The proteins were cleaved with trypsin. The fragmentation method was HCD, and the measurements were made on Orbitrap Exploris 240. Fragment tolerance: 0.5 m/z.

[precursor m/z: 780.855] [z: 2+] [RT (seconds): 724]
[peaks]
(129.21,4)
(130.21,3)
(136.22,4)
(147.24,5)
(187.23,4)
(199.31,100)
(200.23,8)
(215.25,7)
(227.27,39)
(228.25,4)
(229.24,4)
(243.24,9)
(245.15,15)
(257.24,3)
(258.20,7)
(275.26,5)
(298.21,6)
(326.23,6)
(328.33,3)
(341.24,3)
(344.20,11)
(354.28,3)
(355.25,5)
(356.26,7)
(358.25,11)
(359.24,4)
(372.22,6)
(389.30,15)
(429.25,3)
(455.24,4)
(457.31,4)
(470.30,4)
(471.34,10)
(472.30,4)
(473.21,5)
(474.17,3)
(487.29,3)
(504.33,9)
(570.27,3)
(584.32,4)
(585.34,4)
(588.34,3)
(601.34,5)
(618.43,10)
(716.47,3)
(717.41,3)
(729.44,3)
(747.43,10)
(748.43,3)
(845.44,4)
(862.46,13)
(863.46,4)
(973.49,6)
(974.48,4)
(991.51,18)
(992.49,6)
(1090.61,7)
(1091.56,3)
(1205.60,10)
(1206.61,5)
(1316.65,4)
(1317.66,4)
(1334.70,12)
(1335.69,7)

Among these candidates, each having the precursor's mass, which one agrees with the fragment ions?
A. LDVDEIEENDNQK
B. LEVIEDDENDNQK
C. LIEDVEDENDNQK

(C)
Count the b and y ions that match: 8 for A, 10 for B and 15 for C.

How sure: 99%
Labelled peaks:
147.24  y1
275.26  y2
389.30  y3
504.33  y4
618.43  y5
747.43  y6
862.46  y7
991.51  y8
1090.61  y9
1205.60  y10
1334.70  y11
227.27  b2
356.26  b3
471.34  b4
570.27  b5
129.21  y1-H2O
257.24  y2-H2O
258.20  y2-NH3
372.22  y3-NH3
601.34  y5-NH3
729.44  y6-H2O
845.44  y7-NH3
973.49  y8-H2O
1316.65  y11-H2O
199.31  a2
328.33  a3
472.30  b4+i
748.43  y6+i
863.46  y7+i
992.49  y8+i
1091.56  y9+i
1206.61  y10+i
1335.69  y11+i